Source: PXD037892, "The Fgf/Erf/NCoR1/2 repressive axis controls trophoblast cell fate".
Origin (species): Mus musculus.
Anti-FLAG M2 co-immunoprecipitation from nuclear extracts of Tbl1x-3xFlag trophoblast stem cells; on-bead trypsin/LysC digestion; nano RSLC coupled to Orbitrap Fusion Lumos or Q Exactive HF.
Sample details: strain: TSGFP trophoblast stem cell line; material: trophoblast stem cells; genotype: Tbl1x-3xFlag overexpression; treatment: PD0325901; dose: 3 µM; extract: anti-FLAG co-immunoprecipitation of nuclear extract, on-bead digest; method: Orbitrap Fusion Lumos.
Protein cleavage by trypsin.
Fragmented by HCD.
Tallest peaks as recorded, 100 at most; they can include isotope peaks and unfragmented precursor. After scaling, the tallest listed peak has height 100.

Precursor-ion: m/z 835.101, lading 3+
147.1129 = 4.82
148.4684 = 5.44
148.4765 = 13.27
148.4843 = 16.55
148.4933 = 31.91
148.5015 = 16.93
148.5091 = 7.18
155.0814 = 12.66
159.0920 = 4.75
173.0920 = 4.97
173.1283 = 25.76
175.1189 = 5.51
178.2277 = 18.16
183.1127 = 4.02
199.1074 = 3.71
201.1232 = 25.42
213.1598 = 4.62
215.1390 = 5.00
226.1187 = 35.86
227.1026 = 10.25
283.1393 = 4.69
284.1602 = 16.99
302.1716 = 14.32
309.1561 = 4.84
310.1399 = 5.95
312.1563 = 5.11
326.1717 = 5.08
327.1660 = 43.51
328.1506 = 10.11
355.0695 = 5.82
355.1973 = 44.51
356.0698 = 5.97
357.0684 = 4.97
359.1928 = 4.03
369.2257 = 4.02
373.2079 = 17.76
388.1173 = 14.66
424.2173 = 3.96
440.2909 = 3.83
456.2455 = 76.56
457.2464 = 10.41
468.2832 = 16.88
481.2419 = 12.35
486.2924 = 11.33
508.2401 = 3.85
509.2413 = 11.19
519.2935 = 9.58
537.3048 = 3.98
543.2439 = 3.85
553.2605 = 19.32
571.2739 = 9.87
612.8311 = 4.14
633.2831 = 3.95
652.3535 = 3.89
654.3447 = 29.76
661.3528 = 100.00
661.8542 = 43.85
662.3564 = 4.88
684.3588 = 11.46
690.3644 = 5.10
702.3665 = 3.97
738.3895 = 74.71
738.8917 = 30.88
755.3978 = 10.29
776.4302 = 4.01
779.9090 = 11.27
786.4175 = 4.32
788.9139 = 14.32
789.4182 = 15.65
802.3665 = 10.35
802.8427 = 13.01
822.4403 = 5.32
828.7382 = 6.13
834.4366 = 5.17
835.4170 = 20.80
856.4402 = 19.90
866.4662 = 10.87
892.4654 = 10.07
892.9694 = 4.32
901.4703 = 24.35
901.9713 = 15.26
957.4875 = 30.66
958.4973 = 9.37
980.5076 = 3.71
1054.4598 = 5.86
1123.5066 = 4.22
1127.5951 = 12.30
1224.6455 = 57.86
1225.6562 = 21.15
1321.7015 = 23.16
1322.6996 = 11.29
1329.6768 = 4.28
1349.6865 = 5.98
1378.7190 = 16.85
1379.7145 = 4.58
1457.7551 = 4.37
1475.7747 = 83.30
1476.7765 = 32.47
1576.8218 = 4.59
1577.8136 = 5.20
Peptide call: SLTALSEPQTPGPPGLTTTPTPPDK, high, 99%
Modifications: none | Molecular formula: C110H179N27O39 | Monoisotopic mass: 2502.2853 Da | Backbone bonds with an ion: 18 of 24 | Source protein: Retinoic acid-induced protein 1 (Rai1, Q61818) | Organism: Mus musculus | Neutral mass: 2502.281 Da | Residues the ladder does not order: S1-L2, S6-E7, P8-Q9, G15-L16, P20-T21, P23-D24
Marked peaks: 147.1129 [y1 +K], 359.1928 [y3 +PD], 456.2455 [y4 +P], 654.3447 [y6 +PT], 755.3978 [y7 +T], 856.4402 [y8 +T], 957.4875 [y9 +T], 1127.5951 [y11 +GL], 1224.6455 [y12 +P], 612.8311 [y12^2+], 1321.7015 [y13 +P], 661.3528 [y13^2+], 1378.7190 [y14 +G], 1475.7747 [y15 +P], 738.3895 [y15^2+], 1576.8218 [y16 +T], 788.9139 [y16^2+], 901.4703 [y18^2+ +PQ], 201.1232 [b2 +SL], 302.1716 [b3 +T], 373.2079 [b4 +A], 486.2924 [b5 +L], 702.3665 [b7 +SE], 652.3535 [y13-18^2+], 1457.7551 [y15-18], 779.9090 [y16-18^2+], 892.4654 [y18-18^2+], 183.1127 [b2-18], 284.1602 [b3-18], 355.1973 [b4-18], 468.2832 [b5-18], 684.3588 [b7-18], 173.1283 [a2], 155.0814 [int(PG)], 173.0920 [int(TA)], 199.1074 [int(TP)], 215.1390 [int(LT)], 226.1187 [int(PQ)], 227.1026 [int(EP)], 309.1561 [int(GPPG)], 310.1399 [int(PPD)], 327.1660 [int(PQT)], 424.2173 [int(PQTP)], 481.2419 [int(PQTPG)], 508.2401 [int(PTPPD)], 519.2935 [int(PGPPGL)], 457.2464 [y4 13C], 661.8542 [y13^2+ 13C], 662.3564 [y13^2+ 13C2], 738.8917 [y15^2+ 13C], 789.4182 [y16^2+ 13C], 892.9694 [y18-18^2+ 13C], 901.9713 [y18^2+ 13C], 958.4973 [y9 13C], 1225.6562 [y12 13C], 1322.6996 [y13 13C], 1379.7145 [y14 13C], 1476.7765 [y15 13C], 1577.8136 [y16 13C]